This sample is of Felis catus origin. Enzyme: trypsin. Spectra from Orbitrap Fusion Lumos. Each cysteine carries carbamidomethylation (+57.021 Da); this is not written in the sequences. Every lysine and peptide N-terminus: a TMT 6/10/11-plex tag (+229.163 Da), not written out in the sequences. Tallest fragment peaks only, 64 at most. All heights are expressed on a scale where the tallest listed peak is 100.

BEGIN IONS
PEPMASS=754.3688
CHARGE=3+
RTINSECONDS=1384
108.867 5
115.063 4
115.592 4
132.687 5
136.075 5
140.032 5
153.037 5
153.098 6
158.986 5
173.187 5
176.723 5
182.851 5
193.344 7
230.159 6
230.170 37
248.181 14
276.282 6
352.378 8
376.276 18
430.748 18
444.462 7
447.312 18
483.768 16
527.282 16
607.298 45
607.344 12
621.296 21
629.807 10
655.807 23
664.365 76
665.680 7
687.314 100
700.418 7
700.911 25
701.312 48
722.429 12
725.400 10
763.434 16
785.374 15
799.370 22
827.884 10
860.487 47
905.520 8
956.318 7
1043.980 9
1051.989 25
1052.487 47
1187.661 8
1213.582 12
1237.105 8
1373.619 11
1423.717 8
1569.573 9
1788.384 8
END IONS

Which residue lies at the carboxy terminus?
K, that is, lysine.

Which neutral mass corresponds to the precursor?
Applying (m/z − 1.00728) × 3 yields 2260.085 Da.

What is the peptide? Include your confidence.
KSCCSCCPVGCAK (99%)

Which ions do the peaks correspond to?
- y_4, 664.365
- b_7^2+, 701.312
- y_6, 860.487
- tag ion, 230.170
- b_9^2+, 799.370
- b_6^2+, 621.296
- y_1, 376.276
- y_6^2+, 430.748
- y_2, 447.312
- y_5, 763.434
- y_3, 607.344
- b_10^2+, 827.884

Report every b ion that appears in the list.
b6, b7, b9 and b10.

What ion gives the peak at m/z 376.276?
The ion y_1 accounts for m/z 376.276: the last residue (K), charge 1+.